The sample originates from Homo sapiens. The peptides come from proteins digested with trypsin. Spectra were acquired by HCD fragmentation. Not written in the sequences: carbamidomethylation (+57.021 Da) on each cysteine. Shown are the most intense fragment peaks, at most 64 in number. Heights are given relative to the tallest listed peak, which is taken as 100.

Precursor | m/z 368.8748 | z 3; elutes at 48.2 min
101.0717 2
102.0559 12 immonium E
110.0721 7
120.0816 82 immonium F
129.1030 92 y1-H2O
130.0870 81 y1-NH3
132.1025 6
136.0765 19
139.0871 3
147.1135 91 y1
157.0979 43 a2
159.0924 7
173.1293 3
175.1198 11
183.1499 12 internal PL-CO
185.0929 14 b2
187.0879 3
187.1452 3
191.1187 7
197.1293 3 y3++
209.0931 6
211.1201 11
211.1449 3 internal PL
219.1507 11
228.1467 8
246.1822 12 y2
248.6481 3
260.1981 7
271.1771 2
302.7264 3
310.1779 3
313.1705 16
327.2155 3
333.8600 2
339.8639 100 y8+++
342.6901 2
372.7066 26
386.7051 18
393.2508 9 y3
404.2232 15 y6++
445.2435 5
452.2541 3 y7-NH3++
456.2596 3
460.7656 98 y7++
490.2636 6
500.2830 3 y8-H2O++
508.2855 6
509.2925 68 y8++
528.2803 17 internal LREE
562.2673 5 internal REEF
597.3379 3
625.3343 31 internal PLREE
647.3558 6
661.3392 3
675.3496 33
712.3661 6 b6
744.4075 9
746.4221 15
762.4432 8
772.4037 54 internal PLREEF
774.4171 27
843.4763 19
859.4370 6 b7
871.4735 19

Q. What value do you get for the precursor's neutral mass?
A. 1103.603 Da; that is (m/z − 1.00728) times 3.

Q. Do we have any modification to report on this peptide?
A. No modification to report.

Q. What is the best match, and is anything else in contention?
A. SPLREEFVK
Confidence in the match: very high, 99%
Competing matches: none in contention